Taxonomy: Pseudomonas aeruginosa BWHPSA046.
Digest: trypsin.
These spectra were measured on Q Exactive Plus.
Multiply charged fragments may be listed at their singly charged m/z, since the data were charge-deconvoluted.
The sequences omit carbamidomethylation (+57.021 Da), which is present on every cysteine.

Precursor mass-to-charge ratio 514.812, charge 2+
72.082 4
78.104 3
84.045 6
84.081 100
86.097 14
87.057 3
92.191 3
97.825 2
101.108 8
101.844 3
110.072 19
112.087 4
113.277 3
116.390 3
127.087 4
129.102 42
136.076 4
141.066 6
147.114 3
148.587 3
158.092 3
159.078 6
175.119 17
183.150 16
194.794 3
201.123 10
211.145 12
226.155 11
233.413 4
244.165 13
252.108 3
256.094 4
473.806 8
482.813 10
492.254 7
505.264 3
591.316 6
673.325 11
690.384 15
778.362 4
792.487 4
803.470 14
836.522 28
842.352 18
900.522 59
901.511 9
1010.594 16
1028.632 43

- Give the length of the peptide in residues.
  Length: 9 residues.

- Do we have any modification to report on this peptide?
  Modified: yes (oxidation on M6).

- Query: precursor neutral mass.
  In daltons, 1027.609, from (m/z − 1.00728) × 2.

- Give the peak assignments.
  72.08: imm. V, 84.08: imm. K-NH3, 86.10: imm. L/I, 101.11: a_1, 129.10: y_1-H2O, 147.11: y_1, 211.15: b_4-NH3++, 226.16: b_2, 244.17: y_2, 482.81: precursor-CH4SO++, 492.25: y_4, 591.32: y_5, 690.38: y_6, 803.47: y_7, 836.52: y_8-CH4SO, 900.52: y_8

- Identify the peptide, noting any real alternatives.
  KPLVVM[Oxidation]TPK (almost certain, 99%)

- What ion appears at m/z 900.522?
  Ion: y_8. m/z: 900.522. Corresponds to the last 8 residues (PLVVMTPK), charge 1+.

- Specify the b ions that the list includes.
  b2.

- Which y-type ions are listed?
  y1, y2, y4, y5, y6, y7 and y8.